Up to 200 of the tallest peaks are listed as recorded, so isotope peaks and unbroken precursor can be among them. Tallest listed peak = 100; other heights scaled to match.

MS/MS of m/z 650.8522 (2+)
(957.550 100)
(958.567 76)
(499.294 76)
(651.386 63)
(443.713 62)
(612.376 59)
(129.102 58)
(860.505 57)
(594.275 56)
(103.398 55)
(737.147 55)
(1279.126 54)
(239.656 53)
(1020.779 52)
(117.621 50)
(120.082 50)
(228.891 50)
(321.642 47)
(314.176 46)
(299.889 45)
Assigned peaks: 499.294 -> y4 | 612.376 -> y5 | 860.505 -> y7 | 957.550 -> y8 | 120.082 -> Imm-F
Ranking:
1. AGTNPFTIPLNR, 0.90
PTMs: none
Molecular formula: C58H93N17O17
Calculated monoisotopic mass: 1299.6935 Da
Precursor error: -2.8 ppm
Matched intensity: 29%
Backbone bonds with an ion: 4 of 11
Protein: Crp/Fnr family transcriptional regulator (CPZ25_003685, A0A4P9C4U6)
Measured neutral mass: 1299.690 Da
Residues whose order the peaks leave open: A1-N4, F6-T7, P9-R12

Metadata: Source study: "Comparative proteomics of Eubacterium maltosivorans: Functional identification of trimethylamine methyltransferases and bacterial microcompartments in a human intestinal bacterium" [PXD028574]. The specimen is from Eubacterium maltosivorans. Recorded for this sample: material: cells; medium: basal medium with 2.5 g/L peptone and 2.5 g/L yeast extract; time: late exponential phase. Protease used: trypsin. MS instrument: Orbitrap Exploris 480 | fragmentation: HCD.